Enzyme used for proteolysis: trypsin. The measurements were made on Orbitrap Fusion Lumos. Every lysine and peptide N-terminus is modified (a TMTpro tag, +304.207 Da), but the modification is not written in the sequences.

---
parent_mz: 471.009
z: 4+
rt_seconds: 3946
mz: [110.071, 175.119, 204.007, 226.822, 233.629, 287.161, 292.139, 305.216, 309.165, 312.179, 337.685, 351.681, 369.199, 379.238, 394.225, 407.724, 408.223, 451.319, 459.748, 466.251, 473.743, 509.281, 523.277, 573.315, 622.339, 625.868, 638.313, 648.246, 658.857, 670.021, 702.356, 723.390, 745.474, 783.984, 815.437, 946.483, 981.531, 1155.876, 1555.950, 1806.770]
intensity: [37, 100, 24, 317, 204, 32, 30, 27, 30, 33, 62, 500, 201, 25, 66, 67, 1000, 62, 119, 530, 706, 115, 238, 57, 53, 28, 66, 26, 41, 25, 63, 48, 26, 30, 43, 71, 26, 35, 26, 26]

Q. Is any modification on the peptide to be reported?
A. No modifications to list.

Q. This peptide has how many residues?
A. A total of 14 residues.

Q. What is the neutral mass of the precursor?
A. 1880.007 Da, which is the difference m/z − 1.00728 multiplied by 4.

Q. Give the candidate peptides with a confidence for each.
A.
  MHELMVITGVPGHR - 99%

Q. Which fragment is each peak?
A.
H immonium	110.071
y1	175.119
y4^2+	233.629
b2^2+	287.161
internal PGH	292.139
whole tag	305.216
y2	312.179
b3^2+	351.681
y3	369.199
b4^2+	408.223
y4	466.251
b5^2+	473.743
b6^2+	523.277
b2	573.315
y6	622.339
b9^2+	658.857
b3	702.356
y7	723.390
b4	815.437
b5	946.483